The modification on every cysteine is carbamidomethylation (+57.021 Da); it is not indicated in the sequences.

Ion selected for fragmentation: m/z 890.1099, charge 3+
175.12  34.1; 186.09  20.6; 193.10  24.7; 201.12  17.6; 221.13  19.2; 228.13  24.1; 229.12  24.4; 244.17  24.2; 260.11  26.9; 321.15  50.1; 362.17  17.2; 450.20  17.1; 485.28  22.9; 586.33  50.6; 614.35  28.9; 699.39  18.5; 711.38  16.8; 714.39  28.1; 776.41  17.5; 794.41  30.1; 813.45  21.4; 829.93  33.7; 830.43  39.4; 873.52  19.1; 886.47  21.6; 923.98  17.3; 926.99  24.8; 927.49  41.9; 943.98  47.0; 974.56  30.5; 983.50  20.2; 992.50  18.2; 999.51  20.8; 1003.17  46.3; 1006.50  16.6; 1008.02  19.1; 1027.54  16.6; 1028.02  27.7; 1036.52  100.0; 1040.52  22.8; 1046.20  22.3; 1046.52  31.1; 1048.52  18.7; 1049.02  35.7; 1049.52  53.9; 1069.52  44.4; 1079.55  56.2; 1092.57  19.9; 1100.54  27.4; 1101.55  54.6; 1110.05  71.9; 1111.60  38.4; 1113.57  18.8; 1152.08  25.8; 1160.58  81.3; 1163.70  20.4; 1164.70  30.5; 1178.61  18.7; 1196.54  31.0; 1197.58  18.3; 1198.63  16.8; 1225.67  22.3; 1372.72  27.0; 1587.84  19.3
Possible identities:
  GAGYTFGQDIASQFNHTNGLTLISR: 99%
Calculated mass: 2667.3041 Da; Precursor error: +1.4 ppm; Share of listed intensity explained: 44%; Bonds covered: 15 of 24; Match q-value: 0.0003; Measured neutral mass: 2667.308 Da
Fragment annotation: 1036.52 [y19++]; 1160.58 [y21++]; 1110.05 [y20++]; 1101.55 [y20-NH3++]; 943.98 [y17++]; 830.43 [y15++ M+1]; 1111.60 [y10+]; 175.12 [y1+]; 829.93 [y15++]; 974.56 [y9+]; 794.41 [y14++]; 1028.02 [y19-NH3++]; 1372.72 [y12+]; 1152.08 [y21-NH3++]; 229.12 [int DI]; 1225.67 [y11+]; 886.47 [y16++]; 999.51 [y18-NH3++]; 186.09 [b3+]; 1587.84 [y14+]; 873.52 [y8+]; 1008.02 [y18++]; 201.12 [int IS]; 450.20 [b5+]

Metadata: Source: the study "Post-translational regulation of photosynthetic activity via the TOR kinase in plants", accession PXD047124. The sample is from Nicotiana benthamiana. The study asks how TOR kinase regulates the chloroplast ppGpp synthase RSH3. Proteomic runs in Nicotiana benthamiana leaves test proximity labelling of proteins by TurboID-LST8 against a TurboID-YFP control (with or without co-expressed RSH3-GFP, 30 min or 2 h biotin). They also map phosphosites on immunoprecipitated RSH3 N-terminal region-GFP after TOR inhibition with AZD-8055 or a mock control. The digesting enzyme was trypsin. The mass spectrometer used was Q Exactive, with HCD as the fragmentation method.